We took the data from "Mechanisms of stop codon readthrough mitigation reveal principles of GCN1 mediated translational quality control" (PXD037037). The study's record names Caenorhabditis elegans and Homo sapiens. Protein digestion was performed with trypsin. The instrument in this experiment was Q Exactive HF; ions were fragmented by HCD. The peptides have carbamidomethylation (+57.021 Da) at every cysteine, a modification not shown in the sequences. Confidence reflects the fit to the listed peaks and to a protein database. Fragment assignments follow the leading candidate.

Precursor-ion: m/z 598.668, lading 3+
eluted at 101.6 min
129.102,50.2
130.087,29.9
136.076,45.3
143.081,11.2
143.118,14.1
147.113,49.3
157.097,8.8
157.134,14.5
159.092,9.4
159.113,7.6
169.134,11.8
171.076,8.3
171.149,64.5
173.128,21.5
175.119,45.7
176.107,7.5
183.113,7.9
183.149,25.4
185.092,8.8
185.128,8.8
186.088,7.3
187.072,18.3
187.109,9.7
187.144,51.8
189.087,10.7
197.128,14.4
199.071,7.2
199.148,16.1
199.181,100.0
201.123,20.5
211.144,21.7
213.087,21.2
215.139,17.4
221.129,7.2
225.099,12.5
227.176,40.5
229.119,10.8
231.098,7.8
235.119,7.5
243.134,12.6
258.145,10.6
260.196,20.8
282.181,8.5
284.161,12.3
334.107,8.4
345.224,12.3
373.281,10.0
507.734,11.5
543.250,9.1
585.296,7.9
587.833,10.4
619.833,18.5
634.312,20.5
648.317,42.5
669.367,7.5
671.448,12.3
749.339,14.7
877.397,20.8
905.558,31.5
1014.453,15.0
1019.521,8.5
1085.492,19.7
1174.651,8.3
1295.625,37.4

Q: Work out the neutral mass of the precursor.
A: Evaluating 3 × (m/z − 1.00728) gives 1792.982 Da.

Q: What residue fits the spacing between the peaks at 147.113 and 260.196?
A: The separation is 113.083, consistent with leucine or isoleucine (L/I) at residue mass 113.084.

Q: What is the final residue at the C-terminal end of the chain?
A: K = lysine.

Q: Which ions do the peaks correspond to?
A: 199.181 a2; 187.144 y3++; 129.102 y1-H2O; 147.113 y1; 227.176 b2; 905.558 y8; 130.087 y1-NH3; 260.196 y2; 619.833 y11++; 671.448 y6; 258.145 int(TVG); 587.833 y11-CH4SO++; 373.281 y3; 334.107 int(GEM(+15.99)); 1174.651 y11-CH4SO; 669.367 y12++

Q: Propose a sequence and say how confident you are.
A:
- LLETVGEM(+15.99)PHGQILLK (high)

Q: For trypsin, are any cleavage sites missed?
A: Missed cleavages: none.

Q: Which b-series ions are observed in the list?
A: b2.

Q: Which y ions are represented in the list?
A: y1, y2, y3, y6, y8, y11 and y12.

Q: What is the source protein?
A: Calponin-homology (CH) domain-containing protein (aspm-1, O17666, Caenorhabditis elegans), residues 365 to 380.